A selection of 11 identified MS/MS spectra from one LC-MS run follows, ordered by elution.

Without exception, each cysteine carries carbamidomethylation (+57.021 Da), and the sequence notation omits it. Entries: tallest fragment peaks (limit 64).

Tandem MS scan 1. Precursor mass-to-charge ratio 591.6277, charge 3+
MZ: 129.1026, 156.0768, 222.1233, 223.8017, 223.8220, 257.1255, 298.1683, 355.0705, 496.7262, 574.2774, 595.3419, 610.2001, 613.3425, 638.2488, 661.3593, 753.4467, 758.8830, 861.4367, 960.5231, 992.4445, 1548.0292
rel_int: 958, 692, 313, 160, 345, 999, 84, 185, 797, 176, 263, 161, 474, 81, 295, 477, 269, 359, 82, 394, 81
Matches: {"RIQAGSPAPEKHEDTH": "probable"}
Modified residues: none
Peak annotations:
  156.0768 y1
  257.1255 y2
  298.1683 b6-H2O++
  496.7262 y8++
  613.3425 b6
  638.2488 y5
  758.8830 b14++
  992.4445 y8

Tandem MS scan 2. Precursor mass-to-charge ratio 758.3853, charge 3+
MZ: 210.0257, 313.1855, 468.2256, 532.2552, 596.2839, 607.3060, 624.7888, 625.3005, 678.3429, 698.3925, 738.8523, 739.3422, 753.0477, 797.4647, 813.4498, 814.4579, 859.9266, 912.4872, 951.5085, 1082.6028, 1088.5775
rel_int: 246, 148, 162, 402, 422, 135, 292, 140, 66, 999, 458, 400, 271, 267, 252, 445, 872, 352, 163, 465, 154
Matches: {"RANQHAQEQQGLDVPQNLAR": "probable"}
Modified residues: none
Peak annotations:
  468.2256 b8++
  532.2552 b9++
  596.2839 b10++
  607.3060 b5
  624.7888 b11++
  678.3429 b6
  698.3925 y6
  738.8523 b13++
  797.4647 y7
  912.4872 y8
  1082.6028 y10

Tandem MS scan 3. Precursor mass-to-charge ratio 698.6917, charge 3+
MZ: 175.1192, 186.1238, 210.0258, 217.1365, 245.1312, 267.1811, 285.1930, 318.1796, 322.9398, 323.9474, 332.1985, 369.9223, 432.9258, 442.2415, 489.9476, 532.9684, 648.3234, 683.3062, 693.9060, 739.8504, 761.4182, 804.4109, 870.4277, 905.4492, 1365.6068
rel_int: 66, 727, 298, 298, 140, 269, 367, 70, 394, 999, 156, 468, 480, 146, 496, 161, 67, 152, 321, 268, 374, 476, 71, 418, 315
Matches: {"GKVAFLITSDEEGPAHHGTK": "probable"}
Modified residues: none
Peak annotations:
  186.1238 b2
  267.1811 b3-H2O
  285.1930 b3
  318.1796 internal VAF
  332.1985 internal AFL
  442.2415 y4
  683.3062 y13++
  739.8504 y14++
  804.4109 y8
  905.4492 y17++
  1365.6068 y13

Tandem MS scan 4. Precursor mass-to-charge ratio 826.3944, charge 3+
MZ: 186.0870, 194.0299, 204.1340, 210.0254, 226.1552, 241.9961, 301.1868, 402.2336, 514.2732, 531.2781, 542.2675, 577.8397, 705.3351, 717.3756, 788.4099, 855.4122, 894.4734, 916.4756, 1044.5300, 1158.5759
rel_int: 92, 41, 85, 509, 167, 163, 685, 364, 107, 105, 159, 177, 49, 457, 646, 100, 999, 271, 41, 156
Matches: {"ALGGGWYEQTGQANQQASVETPKG": "probable"}
Modified residues: none
Peak annotations:
  186.0870 internal GQ
  204.1340 y2
  226.1552 internal PK
  301.1868 y3
  402.2336 y4
  514.2732 a6
  531.2781 y5
  542.2675 b6
  705.3351 b7
  717.3756 y7
  788.4099 y8
  916.4756 y9
  1044.5300 y10
  1158.5759 y11

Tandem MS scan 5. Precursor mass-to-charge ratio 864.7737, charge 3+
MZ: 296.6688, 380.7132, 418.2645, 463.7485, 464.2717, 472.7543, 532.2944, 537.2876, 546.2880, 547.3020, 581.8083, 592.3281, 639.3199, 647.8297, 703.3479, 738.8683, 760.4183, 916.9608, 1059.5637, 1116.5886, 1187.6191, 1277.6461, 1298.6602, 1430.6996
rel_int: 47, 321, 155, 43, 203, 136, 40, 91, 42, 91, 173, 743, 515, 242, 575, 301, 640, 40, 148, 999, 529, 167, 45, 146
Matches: {"RGIHQPAPSFADQAGGNDLLETGIK": "confident"}
Modified residues: none
Peak annotations:
  296.6688 b5++
  380.7132 b7++
  418.2645 y4
  463.7485 b9-H2O++
  464.2717 b4
  472.7543 b9++
  537.2876 b10-H2O++
  546.2880 b10++
  547.3020 y5
  581.8083 b11++
  592.3281 b5
  639.3199 b12++
  703.3479 b13++
  738.8683 b14++
  760.4183 b7
  916.9608 y18++
  1059.5637 y10
  1116.5886 y11
  1187.6191 y12
  1277.6461 b12
  1298.6602 y13-NH3
  1430.6996 y14

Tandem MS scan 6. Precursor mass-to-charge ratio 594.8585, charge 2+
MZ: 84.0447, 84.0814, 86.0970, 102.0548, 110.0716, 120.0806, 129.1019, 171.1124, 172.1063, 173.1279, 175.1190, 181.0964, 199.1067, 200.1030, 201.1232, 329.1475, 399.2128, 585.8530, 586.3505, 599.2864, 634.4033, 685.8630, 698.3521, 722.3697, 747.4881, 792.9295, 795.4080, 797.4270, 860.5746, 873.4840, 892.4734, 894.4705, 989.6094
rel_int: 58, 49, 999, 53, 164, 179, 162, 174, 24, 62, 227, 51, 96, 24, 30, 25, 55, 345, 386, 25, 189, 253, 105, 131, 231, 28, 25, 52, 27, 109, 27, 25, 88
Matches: {"QAEILAFIKR": "confident"}
Modified residues: none
Peak annotations:
  84.0447 imm. E-H2O
  84.0814 imm. K-NH3
  86.0970 imm. L/I
  102.0548 imm. E
  120.0806 imm. F
  172.1063 a2
  175.1190 y1
  200.1030 b2
  329.1475 b3
  585.8530 precursor-H2O++
  586.3505 precursor-NH3++
  634.4033 y5
  747.4881 y6
  860.5746 y7
  989.6094 y8

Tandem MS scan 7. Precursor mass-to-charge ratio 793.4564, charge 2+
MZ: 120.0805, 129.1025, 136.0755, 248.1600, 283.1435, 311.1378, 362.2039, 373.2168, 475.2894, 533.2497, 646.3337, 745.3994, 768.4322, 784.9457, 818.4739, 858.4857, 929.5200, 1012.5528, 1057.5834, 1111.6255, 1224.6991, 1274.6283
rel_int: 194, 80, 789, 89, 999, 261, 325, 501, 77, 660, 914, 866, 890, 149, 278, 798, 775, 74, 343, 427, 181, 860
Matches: {"ARLDAAGIPFVINTK": "probable"}
Modified residues: none
Peak annotations:
  120.0805 imm. F
  129.1025 y1-H2O
  248.1600 y2
  362.2039 y3
  475.2894 y4
  768.4322 b8
  784.9457 precursor-NH3++
  818.4739 y7
  1012.5528 b10
  1111.6255 b11
  1224.6991 b12
Likely also present: YFGCQALVLCPTR (2+, m/z 792.89): b2 311.1378, y3 373.2168, y4 533.2497, y5 646.3337, y6 745.3994, y7 858.4857, y8 929.5200, y9 1057.5834, y11 1274.6283

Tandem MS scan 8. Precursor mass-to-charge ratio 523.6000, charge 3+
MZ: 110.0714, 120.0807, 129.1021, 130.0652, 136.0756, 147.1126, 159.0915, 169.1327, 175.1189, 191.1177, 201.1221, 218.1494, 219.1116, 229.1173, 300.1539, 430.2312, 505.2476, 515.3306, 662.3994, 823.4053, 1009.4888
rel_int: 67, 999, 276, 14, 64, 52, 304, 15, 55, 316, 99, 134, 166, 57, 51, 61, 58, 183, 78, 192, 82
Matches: {"FALDLWGAQHPDAK": "probable"}
Modified residues: none
Peak annotations:
  110.0714 imm. H
  120.0807 imm. F
  129.1021 y1-H2O
  147.1126 y1
  159.0915 imm. W
  191.1177 a2
  201.1221 y2-NH3
  218.1494 y2
  219.1116 b2
  229.1173 internal LD
  300.1539 internal ALD
  430.2312 y4
  505.2476 y9++
  823.4053 y8
  1009.4888 y9

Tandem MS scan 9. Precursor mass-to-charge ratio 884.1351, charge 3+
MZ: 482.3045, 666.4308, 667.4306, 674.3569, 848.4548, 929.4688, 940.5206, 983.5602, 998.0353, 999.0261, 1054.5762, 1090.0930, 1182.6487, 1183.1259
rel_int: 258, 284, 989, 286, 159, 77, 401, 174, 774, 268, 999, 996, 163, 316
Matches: {"ATNGQALDLAAVEREQPLVPSFAPR": "probable"}
Modified residues: none
Peak annotations:
  674.3569 y6
  848.4548 y15++
  940.5206 y17++
  983.5602 y9
  998.0353 y18++
  1054.5762 y19++
  1090.0930 y20++
  1182.6487 y22++

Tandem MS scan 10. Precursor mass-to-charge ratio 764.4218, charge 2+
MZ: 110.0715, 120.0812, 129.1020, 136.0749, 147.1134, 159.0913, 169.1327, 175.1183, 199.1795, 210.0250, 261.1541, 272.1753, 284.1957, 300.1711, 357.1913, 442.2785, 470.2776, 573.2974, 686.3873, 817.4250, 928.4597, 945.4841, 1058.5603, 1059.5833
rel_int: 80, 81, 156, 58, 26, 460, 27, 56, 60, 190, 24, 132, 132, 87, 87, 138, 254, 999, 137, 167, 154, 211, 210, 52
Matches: {"LGLWIQMIPSQNK": "confident"}
Modified residues: none
Peak annotations:
  129.1020 y1-H2O
  147.1134 y1
  159.0913 imm. W
  261.1541 y2
  272.1753 internal LW-CO
  284.1957 b3
  300.1711 internal LW
  357.1913 internal GLW
  442.2785 a4
  470.2776 b4
  573.2974 y5
  686.3873 y6
  817.4250 y7
  928.4597 y8-NH3
  945.4841 y8
  1058.5603 y9

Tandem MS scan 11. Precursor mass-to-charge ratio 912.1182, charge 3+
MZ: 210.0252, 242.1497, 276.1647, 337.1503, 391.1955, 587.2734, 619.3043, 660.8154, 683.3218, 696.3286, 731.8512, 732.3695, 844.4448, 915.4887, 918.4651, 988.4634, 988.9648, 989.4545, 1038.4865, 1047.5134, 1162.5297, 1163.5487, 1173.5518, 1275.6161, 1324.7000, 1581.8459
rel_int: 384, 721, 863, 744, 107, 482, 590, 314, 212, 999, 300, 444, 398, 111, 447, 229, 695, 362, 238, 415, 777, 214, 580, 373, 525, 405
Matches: {"LANGTEISVADFIQIDEWIDIDTR": "probable"}
Modified residues: none
Peak annotations:
  276.1647 y2
  391.1955 y3
  619.3043 y5
  918.4651 y7
  1047.5134 y8
  1162.5297 y9
  1275.6161 y10

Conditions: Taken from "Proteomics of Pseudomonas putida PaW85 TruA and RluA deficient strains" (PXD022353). Sample species: Pseudomonas putida KT2440. Recorded for this sample: strain: PaW85 (KT2440 isogenic); material: whole cells; genotype: rluA deletion; medium: M9 glucose + casamino acids; time: mid-log phase. Digestion: trypsin. Instrument for these spectra: LTQ Orbitrap XL.